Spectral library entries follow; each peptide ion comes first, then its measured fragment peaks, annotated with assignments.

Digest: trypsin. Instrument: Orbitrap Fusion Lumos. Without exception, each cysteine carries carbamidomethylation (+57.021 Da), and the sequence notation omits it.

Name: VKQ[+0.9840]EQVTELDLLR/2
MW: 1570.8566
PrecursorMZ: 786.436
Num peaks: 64
136.076 15
147.113 11
171.112 8
175.119 40 y1+
183.149 13
195.113 9
199.180 36
211.144 8 b2-NH3+
213.087 7 internal TE-H2O
215.138 13 internal EL-CO
228.133 8 internal QV
228.171 12 b2+
231.097 13 internal TE
233.131 15
234.145 9
240.135 12
241.081 12 internal Q[+0.9840]E-H2O
242.151 7
243.134 12 internal EL
258.111 7
259.092 14 internal Q[+0.9840]E
260.195 8
268.130 8
286.140 12
302.098 8
317.175 10
357.214 9 b3+
369.141 10
376.152 9
401.286 51 y3+
415.183 9
448.231 25
453.343 18
516.315 12 y4+
616.368 10
629.399 12 y5+
630.335 8
639.301 10
715.434 9
736.897 8 y12++
758.430 17 y6+
799.473 10
830.458 11
853.412 7
859.488 99 y7+
958.551 60 y8+
964.454 10
982.455 8
1013.479 18
1016.521 14
1069.577 10 y9-NH3+
1086.613 40 y9+
1111.482 14
1131.522 10
1198.651 12 y10-NH3+
1215.654 72 y10+
1218.590 11
1223.607 19
1307.578 9
1309.643 8
1326.681 14 y11-H2O+
1327.667 11 y11-NH3+
1344.692 100 y11+
1347.626 9
How sure: 99%